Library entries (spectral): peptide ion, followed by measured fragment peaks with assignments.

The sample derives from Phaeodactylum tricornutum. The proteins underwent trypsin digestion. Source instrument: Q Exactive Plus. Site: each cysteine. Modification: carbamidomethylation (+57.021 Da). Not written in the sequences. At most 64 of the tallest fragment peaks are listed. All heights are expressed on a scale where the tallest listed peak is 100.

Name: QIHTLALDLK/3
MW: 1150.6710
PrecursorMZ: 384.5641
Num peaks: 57
84.045 19 Q-17 immonium
84.081 7 K-17 immonium
86.097 100 L/I immonium
99.476 2
101.071 3 a1
102.055 7
113.071 1
120.080 9
129.065 6
129.102 6 y1-18
130.085 4 y1-17
136.075 13
141.065 6
143.117 82
145.096 16
147.112 8 y1
152.106 1
167.092 12
170.116 1
171.112 13
173.091 8
175.118 5
187.143 1
195.148 2
197.127 52
201.122 1
215.138 21
217.132 2
225.122 11 b2-17
235.143 5
243.132 1
245.127 4
254.149 4
260.196 6 y2
272.160 1
280.175 4 y5^2
284.182 2
286.172 1 TLA internal
308.169 14
319.700 4
361.217 3
367.231 3
370.224 14
379.208 8 b3
421.253 3
452.260 2 a4
454.275 14
470.305 3
480.253 14 b4
492.291 2
504.313 2
505.318 2
565.341 3 a5
567.357 17
593.340 6 b5
638.395 15
739.441 24
Estimated probability: 0.95

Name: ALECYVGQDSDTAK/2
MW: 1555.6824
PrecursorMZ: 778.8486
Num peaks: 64
110.072 15
120.080 8
129.066 13
129.102 29 y1-18
130.086 9 y1-17
133.043 12 C(cam) immonium
136.076 38 Y immonium
143.118 7
147.076 7
147.113 17 y1
157.133 64 a2
159.076 5
173.128 3
175.119 14
178.052 3
185.128 52 b2
187.107 6
195.087 6
197.128 9
200.102 3
201.123 6 y2-17
204.134 3
215.139 5 LE-28 internal
218.149 8 y2
228.134 8
235.144 6
243.134 6 LE internal
258.108 5
268.139 5
269.124 5
272.069 16 EC-18 internal
280.128 12
290.080 24 EC internal
296.105 15 CY-28 internal
303.171 5
308.123 9
314.170 11 b3
319.197 13 y3
324.101 14 CY internal
377.144 16
395.145 6
423.169 6 CYV internal
434.224 7 y4
435.133 15 ECY-18 internal
453.144 7 ECY internal
474.201 6 b4
476.215 12
521.258 24 y5
534.200 3
636.281 17 y6
697.843 6
729.842 7
730.343 8
747.323 7
764.342 8 y7
803.352 10 y8-18
804.341 7 y8-17
821.362 100 y8
920.431 48 y9
1016.518 5
1083.491 25 y10
1243.527 17 y11
1354.560 3 y12-18
1372.570 6 y12
Estimated probability: 0.99

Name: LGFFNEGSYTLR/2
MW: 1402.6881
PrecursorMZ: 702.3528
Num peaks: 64
101.071 5
102.055 5 E immonium
110.071 7
120.081 100 F immonium
129.102 19
130.086 4
136.075 17 Y immonium
141.102 3
143.117 20 a2
147.112 6
159.091 14
171.112 16 b2
175.118 17 y1
183.113 5
183.149 19
185.164 4
193.097 8
197.127 4 TL-18 internal
201.123 5
211.143 14
215.138 4 TL internal
244.111 7
244.165 13
262.118 4 FN internal
267.148 8
268.167 3
272.171 5
273.158 5
284.122 5
288.202 4 y2
318.180 8 b3
340.223 6
355.160 3
372.261 4
391.160 4 FNE internal
440.249 4
444.171 5
462.189 3
511.324 10
520.328 9
552.315 5 y4
555.360 7
639.342 5 y5
650.386 4
673.873 5
682.876 6
696.365 29 y6
699.449 5
700.438 12
705.378 5
813.438 4
818.460 4
825.406 13 y7
829.513 13
886.404 4
922.419 4 y8-17
939.450 23 y8
942.594 4
985.463 4
1010.601 5
1039.647 10
1084.591 8
1086.517 12 y9
1290.624 4
Estimated probability: 0.99

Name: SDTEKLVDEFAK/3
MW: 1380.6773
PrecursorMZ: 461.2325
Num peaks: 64
101.071 11
102.055 9 E immonium
110.071 7
115.050 13
120.080 75 F immonium
129.065 12
129.102 100 y1-18
130.086 17 y1-17
131.081 7
136.075 35
143.117 7
147.112 23 y1
157.060 27
157.132 5
159.076 11
159.091 8
173.127 16
175.070 13 a2
175.118 13
177.101 9
185.164 11
186.123 6
189.086 5
197.128 8
199.070 6
201.122 6 y2-17
203.065 14 b2
203.101 6
204.133 24
207.111 9
213.085 7
214.154 4
215.138 8
217.081 8
218.149 13 y2
231.095 6
235.106 4
240.133 8
244.091 4
245.075 6
249.158 8
259.090 5
272.171 15
277.152 5
308.170 9
351.201 12
365.218 8 y3
390.212 6
392.144 6 DEF internal
421.255 6
464.287 10
468.244 9
492.290 6
494.258 8 y4
529.307 7
571.320 4
603.273 6
609.283 15 y5
642.390 10
674.326 4 b6
708.352 14 y6
716.353 7
821.437 13 y7
949.529 5 y8
Estimated probability: 0.99

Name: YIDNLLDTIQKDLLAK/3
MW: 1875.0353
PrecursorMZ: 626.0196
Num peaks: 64
129.102 10 y1-18
130.086 6 y1-17
136.075 100 Y immonium
147.044 2
147.112 10 y1
175.118 4
185.055 2
187.143 3
199.180 2
200.138 6 y2-18
201.123 3 y2-17
202.081 2 DN-28 internal
212.066 2
213.049 2
218.149 13 y2
228.133 4 NL internal
229.117 3 ID internal
230.076 37 DN internal
240.133 2
249.159 63 a2
277.153 7 b2
298.138 3
312.154 3 LDT-18 internal
314.151 3
315.165 5
330.164 3 LDT internal
331.233 5 y3
342.200 3 LLD internal
343.160 22 IDN internal
345.223 3
392.181 2 b3
411.221 4
428.249 2
444.317 6 y4
456.244 5 IDNL internal
459.267 3
515.318 4 y9^2
541.334 2 y5-18
559.343 6 y5
572.829 4 y10^2
588.307 6
629.372 7 y11^2
669.393 2
685.910 3 y12^2
687.436 6 y6
699.329 3
716.365 14
769.420 3
791.934 2 y14-17^2
792.430 2 y14-17^2+i
798.470 4 y7-17
800.447 7 y14^2
814.427 3
815.438 10
927.513 4
928.542 6
1029.628 6 y9
1041.567 2
1126.638 2 y10-18
1144.653 14 y10
1148.601 4
1156.586 3
1257.734 8 y11
1269.675 3
Estimated probability: 0.99

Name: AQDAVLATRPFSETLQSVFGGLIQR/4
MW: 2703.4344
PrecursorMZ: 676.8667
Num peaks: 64
187.071 7 DA internal
198.086 14
200.102 23 b2
201.122 7
207.111 4
211.143 11
228.133 4 GGL internal
242.149 6 LQ internal
244.164 13
286.139 15 DAV internal
303.176 6 y2
311.169 5
315.129 19 b3
353.217 11
357.175 5
365.217 5
386.165 13 b4
395.729 7 y7^2
399.226 5
416.260 11 y3
480.244 6
485.232 9 b5
498.337 6
529.343 5 y4
586.365 20 y5
598.318 5 b6
609.282 8
611.420 7
633.369 7
643.386 73 y6
657.360 5
681.389 6
686.382 8
710.489 14
722.366 9
727.397 4
735.371 5 b14-18^2
744.376 6 b14^2
790.453 100 y7
801.391 5
809.399 21
823.572 7
872.423 7
889.524 11 y8
890.420 5
902.471 4
922.482 10
924.626 5
926.496 10 b9
959.504 5 y17-17^2
975.469 5
976.553 23 y9
985.506 9
992.466 5
1003.514 12
1039.641 7
1088.582 5
1104.604 7 y10
1116.599 4
1200.594 6
1244.652 7 y23-17^2
1288.647 5
1313.687 7
1600.822 5 b15
Estimated probability: 0.99